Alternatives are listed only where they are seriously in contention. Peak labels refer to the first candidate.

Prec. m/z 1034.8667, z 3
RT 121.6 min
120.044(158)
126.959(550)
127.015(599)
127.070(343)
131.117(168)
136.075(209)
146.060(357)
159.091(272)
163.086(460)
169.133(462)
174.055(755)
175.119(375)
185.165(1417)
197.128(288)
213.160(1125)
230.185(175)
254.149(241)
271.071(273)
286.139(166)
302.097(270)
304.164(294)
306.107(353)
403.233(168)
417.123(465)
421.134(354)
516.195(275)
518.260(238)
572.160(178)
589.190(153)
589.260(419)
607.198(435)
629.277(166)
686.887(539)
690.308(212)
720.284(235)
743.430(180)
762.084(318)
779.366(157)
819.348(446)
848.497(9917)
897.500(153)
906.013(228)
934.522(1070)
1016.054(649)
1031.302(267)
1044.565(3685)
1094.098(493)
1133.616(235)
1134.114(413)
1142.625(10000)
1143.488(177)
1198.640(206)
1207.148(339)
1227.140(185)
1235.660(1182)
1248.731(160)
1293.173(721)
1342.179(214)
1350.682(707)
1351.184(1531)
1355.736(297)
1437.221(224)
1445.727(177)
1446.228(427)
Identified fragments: immonium Y at 136.075, immonium W at 159.091, internal-PV-CO at 169.133, y1+ at 175.119, a2+ at 185.165, internal-PV at 197.128, b2+ at 213.160, internal-PVG at 254.149, internal-DGE at 302.097, internal-LW[Trp->Kynurenin] at 304.164, internal-W[Trp->Kynurenin]D at 306.107, b3+ at 403.233, internal-DDGE at 417.123, internal-W[Trp->Kynurenin]DD at 421.134, b4+ at 518.260, internal-PVGYGD at 589.260, y13++ at 686.887, b6+ at 690.308, y14++ at 743.430, b7+ at 819.348, y16++ at 848.497, y17-NH3++ at 897.500, y17++ at 906.013, y18++ at 934.522, y19++ at 1016.054, y20++ at 1044.565, y21++ at 1094.098, y22-H2O++ at 1133.616, y22-NH3++ at 1134.114, y22++ at 1142.625, y23-NH3++ at 1198.640, y23++ at 1207.148, y24-NH3++ at 1227.140, y24++ at 1235.660, y25++ at 1293.173, y26-NH3++ at 1342.179, y26++ at 1350.682, y26++ isotope at 1351.184, y13-NH3+ at 1355.736, y27++ at 1445.727, y27++ isotope at 1446.228
ID: VLW[Trp->Kynurenin]DDGEPVGYGDPLIAVRPSFPGIVSSR
Match confidence: fairly confident, 90%
Alternatives: -
PTMs: oxidation to kynurenine on W3
Calculated monoisotopic mass: 3101.5822 Da
Mass error: -1.3 ppm
Matched intensity: 86%
Protein's organism: Marchantia polymorpha
Observed mass: 3101.578 Da
Order not fixed by the main ion series: V1-L2, P14-L15, A17-S28

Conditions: In terms of species, the sample is from Marchantia polymorpha. Digested with trypsin. Data were collected with HCD fragmentation on Orbitrap Exploris 480.